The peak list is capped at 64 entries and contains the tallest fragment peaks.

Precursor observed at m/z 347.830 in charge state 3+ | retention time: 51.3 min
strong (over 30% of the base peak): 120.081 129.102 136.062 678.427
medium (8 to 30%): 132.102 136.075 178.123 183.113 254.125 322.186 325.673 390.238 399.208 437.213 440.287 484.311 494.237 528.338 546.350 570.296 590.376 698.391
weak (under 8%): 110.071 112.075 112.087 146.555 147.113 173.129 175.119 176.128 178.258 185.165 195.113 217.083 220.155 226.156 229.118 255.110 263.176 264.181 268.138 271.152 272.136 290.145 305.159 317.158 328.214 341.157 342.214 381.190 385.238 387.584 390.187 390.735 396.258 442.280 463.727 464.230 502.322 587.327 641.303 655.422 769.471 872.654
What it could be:
  DERFGDRF [99%]
PTMs: none; Intensity explained: 19%; Bonds covered: 6 of 7; Source protein: Purine nucleoside phosphorylase (PNP, P00491); Position in protein: 152-159; Protein's organism: Homo sapiens; Neutral mass: 1040.468 Da; Order not shown by the fragments: R7-F8
Labelled peaks: 322.186: y2 | 437.213: y3 | 494.237: y4 | 641.303: y5 | 399.208: y6²⁺ | 463.727: y7²⁺ | 305.159: y2-NH3 | 217.083: a2 | 112.087: Imm-R-NH3 | 120.081: Imm-F

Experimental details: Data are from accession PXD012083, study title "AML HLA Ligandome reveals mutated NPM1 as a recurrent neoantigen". The sample was obtained from Homo sapiens. Enzyme field: none; sample not digested. The peptide ions were fragmented by HCD.